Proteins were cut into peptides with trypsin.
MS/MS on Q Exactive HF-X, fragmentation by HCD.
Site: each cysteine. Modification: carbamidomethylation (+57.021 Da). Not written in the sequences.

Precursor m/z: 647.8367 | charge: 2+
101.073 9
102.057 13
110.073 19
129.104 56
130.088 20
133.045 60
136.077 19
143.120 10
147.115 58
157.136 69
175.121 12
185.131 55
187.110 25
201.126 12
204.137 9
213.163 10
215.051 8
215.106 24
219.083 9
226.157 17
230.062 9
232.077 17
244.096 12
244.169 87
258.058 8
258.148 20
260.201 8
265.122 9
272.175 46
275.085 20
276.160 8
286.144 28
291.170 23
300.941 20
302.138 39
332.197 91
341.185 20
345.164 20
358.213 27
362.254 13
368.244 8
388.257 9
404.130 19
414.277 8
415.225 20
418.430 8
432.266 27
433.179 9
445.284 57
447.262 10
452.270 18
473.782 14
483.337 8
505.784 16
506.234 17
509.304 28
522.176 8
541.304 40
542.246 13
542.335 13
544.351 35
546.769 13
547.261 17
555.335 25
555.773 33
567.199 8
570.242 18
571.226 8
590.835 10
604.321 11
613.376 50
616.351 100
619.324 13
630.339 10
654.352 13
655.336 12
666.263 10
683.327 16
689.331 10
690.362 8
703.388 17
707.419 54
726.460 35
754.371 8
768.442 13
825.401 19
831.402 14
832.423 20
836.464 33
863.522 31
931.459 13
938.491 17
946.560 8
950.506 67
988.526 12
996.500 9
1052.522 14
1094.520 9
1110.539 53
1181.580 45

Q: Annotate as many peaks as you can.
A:
* 101.073 = Q immonium
* 102.057 = E immonium
* 129.104 = y1-H2O
* 130.088 = y1-NH3
* 133.045 = C(cam) immonium
* 136.077 = Y immonium
* 147.115 = y1
* 157.136 = a2
* 185.131 = b2
* 258.148 = y2-NH3
* 332.197 = y3
* 345.164 = b3
* 404.130 = CNE internal
* 445.284 = y4
* 506.234 = NEYV internal
* 544.351 = y5
* 546.769 = y9-H2O^2+
* 547.261 = y9-NH3^2+
* 555.773 = y9^2+
* 570.242 = b5-H2O
* 571.226 = b5-NH3
* 707.419 = y6
* 836.464 = y7
* 950.506 = y8
* 1110.539 = y9
* 1181.580 = y10

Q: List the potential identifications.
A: IACNEYVIGQK
Assignment confidence: almost certain
Likely co-fragmented peptide: KFEQAVEAGSENVASLHK [z=3] - y5 555.335, b5 604.321, b6 703.388, y7 768.442